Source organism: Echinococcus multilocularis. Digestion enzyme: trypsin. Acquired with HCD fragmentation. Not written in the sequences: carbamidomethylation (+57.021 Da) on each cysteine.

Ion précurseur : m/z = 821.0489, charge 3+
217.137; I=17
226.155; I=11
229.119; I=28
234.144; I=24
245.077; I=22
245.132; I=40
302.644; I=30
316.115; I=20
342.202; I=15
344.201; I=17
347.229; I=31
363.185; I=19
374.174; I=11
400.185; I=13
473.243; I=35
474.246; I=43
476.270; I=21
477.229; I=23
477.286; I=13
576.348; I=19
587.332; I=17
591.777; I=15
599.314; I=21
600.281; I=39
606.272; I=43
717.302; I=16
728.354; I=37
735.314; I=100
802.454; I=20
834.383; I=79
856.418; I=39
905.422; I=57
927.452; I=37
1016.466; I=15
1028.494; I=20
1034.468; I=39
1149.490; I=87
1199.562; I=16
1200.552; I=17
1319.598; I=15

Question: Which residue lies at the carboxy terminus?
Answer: K (lysine).

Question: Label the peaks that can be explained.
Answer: 363.185: y3, 477.229: y4, 606.272: y5, 735.314: y6, 834.383: y7, 905.422: y8, 1034.468: y9, 1149.490: y10, 1319.598: y12, 226.155: b2, 599.314: b6, 728.354: b7, 856.418: b8, 927.452: b9, 1028.494: b10, 1199.562: b12, 600.281: b12^2, 717.302: y6-H2O, 591.777: b12-NH3^2, 229.119: int. LD, 245.077: int. DE, 316.115: int. DEA, 400.185: int. PSTN

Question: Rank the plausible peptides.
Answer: KPSTNAEQATNGLDEAVEENSEK [very strong, 99%]

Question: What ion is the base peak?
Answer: m/z 735.314, ion y6, the last 6 residues (EENSEK), charge 1+.

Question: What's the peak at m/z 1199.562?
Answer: mz=1199.562; ion=b12; description=the first 12 residues (KPSTNAEQATNG), charge 1+

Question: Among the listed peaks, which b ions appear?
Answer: b2, b6, b7, b8, b9, b10 and b12.